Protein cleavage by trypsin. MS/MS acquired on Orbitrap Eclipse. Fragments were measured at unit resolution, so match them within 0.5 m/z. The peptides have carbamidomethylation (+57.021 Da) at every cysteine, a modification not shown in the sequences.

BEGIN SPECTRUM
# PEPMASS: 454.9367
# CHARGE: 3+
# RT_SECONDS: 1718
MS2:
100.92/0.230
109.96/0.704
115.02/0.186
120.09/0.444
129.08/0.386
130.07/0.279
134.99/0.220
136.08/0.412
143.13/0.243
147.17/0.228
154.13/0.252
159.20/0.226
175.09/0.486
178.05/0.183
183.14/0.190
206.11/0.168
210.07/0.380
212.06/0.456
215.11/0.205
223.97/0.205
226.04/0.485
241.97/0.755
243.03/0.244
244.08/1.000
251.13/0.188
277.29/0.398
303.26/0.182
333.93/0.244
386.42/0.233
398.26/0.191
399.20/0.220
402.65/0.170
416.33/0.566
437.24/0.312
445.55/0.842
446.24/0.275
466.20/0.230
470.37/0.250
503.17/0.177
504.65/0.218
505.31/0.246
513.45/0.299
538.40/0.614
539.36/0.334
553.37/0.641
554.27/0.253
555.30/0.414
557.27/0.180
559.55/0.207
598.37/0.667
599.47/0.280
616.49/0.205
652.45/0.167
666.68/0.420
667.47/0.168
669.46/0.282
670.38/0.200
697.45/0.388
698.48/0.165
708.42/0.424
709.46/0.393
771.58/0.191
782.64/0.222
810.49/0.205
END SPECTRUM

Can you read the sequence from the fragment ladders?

The precursor appears at m/z 454.9367 with charge 3+; its neutral mass is 1361.788 Da.

y series, read from the C-terminus, beginning at water plus a proton (19.018):
y1 175.09: +156.07 = R
y2 303.26: +128.17 = K/Q
y3 416.33: +113.07 = L/I
y4 553.37: +137.04 = H
Spacing between the final y ion and MH+: 809.43 = an unassigned stretch

b series, N-terminal end first, starting from the mass of a proton (1.007):
b ion 470.37: +469.36 = an unassigned stretch
b ion 598.37: +128.00 = K/Q
b ion 697.45: +99.08 = V
b ion 810.49: +113.04 = L/I

Combined: [469.36 Da](K/Q)VLHL(K/Q)R. These steps give only the mass of each gap. Any L could be I.

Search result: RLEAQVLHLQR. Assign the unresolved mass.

- RLEA: calculated 469.265, observed 469.36
Whole peptide: calculated 1361.789 Da, measured 1361.788.

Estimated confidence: high
Ions assigned: 109.96 Imm-H, 129.08 a1, 175.09 y1, 277.29 y4^2, 303.26 y2, 333.93 y5^2, 398.26 y3-H2O, 416.33 y3, 470.37 b4, 553.37 y4, 554.27 y4 isotope, 598.37 b5, 599.47 b5 isotope, 697.45 b6, 698.48 b6 isotope, 810.49 b7